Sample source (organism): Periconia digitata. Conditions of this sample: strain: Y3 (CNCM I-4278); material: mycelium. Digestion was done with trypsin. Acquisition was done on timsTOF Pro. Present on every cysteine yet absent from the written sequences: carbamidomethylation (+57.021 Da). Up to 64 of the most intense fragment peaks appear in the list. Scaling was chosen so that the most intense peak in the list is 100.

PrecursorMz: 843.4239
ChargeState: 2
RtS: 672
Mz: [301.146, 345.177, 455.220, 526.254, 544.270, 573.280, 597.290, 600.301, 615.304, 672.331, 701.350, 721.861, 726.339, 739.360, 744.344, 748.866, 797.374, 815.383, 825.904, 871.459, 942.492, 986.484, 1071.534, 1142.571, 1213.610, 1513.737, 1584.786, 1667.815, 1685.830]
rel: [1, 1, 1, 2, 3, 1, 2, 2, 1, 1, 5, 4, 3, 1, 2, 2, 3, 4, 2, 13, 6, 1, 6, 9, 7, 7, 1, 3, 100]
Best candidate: TAATQAAEAGLTSQHTK
Probability correct: 0.99
Other possibilities: none close
Molecular formula: C69H116N22O27; Calculated monoisotopic mass: 1684.8380 Da; Error: -2.8 ppm; Matched intensity: 95%; Protein's organism: Periconia digitata; Precursor neutral mass: 1684.833 Da
Ion assignments:
1685.83,parent+
871.46,y8+
1142.57,y11+
1213.61,y12+
1513.74,y15+
942.49,y9+
1071.53,y10+
701.35,y6+
721.86,y14++
815.38,b9+
726.34,b8-H2O+
544.27,b6+
797.37,b9-H2O+
744.34,b8+
600.30,y5+
597.29,b7-H2O+
526.25,b6-H2O+
748.87,y15-NH3++
345.18,b4+
455.22,b5-H2O+
1584.79,y16+
301.15,internal-ATQ
615.30,b7+